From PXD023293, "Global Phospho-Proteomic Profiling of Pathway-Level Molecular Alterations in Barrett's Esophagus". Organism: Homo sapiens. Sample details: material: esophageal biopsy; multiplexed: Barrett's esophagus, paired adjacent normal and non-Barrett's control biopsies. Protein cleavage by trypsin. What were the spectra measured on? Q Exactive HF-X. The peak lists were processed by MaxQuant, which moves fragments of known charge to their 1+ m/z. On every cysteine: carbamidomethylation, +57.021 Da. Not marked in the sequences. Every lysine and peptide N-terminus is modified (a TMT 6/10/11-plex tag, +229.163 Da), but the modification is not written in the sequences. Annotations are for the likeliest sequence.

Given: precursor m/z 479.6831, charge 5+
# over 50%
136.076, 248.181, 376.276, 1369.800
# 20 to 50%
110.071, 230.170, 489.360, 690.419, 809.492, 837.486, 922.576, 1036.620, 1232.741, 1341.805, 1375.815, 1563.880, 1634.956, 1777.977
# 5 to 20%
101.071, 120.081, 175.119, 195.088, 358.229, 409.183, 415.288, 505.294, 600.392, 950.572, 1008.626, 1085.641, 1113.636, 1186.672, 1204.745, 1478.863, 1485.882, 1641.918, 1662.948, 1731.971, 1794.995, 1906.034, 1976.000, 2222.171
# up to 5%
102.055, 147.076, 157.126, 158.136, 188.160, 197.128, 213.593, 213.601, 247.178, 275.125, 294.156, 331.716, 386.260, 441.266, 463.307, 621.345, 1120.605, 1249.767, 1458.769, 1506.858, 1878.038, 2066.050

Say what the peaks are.
y1 376.276
y2 489.360
b2 358.229
b6 1036.620
b8 1232.741
b9 1369.800
b10 1506.858
b11 1563.880
b12 1662.948
b13 1777.977
b14 1906.034
y3-NH3 600.392
b3-H2O 441.266
a6 1008.626
a8 1204.745
a9 1341.805
a10 1478.863
a12 1634.956
a14 1878.038
internal HG 195.088
internal PV 197.128
internal HH 275.125
internal HGV 294.156
internal HGVN(deam) 409.183
internal GK 415.288
Imm-Q 101.071
Imm-H 110.071
Imm-Y 136.076
whole tag 230.170

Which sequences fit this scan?
GATYGKPVHHGVN(deam)QLK (90%) or GATYGKPVHHGVNQ(deam)LK (5%)

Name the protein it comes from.
Large ribosomal subunit protein eL15 (RPL15, P61313), residues 78 to 93.

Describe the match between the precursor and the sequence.
m/z calculated: 479.6830. Resulting error: +0.1 ppm.